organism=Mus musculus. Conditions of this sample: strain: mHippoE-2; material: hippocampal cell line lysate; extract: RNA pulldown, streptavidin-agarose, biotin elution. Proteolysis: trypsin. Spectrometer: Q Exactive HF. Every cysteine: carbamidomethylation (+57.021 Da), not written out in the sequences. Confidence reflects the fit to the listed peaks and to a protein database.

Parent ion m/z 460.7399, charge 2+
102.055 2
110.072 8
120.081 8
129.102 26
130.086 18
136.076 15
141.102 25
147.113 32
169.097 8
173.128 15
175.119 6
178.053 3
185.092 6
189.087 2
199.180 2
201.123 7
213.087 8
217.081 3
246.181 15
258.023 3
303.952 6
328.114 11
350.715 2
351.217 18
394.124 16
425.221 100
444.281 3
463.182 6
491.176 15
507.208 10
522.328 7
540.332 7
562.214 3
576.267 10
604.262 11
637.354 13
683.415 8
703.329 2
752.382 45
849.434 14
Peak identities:
147.113	y1+
246.181	y2+
522.328	y4+
637.354	y5+
752.382	y6+
849.434	y7+
425.221	y7++
169.097	b2+
562.214	b5+
129.102	y1-H2O+
130.086	y1-NH3+
141.102	a2+
185.092	internal PD-CO
213.087	internal PD
328.114	internal PDN(deam)
394.124	internal DN(deam)Y
491.176	internal PDN(deam)Y
507.208	internal DN(deam)YI
604.262	internal PDN(deam)YI
703.329	internal PDN(deam)YIV
136.076	immonium Y
Shortlist:
1. APDN(deam)YIVK, probability 99%
Chemical formula: C42H65N9O14 | Monoisotopic mass: 919.4651 Da | Bonds covered: 7 of 7 | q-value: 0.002 | Protein: ATP-dependent RNA helicase DDX1 (Ddx1, Q91VR5) | Neutral mass: 919.465 Da | Residues whose order the peaks leave open: none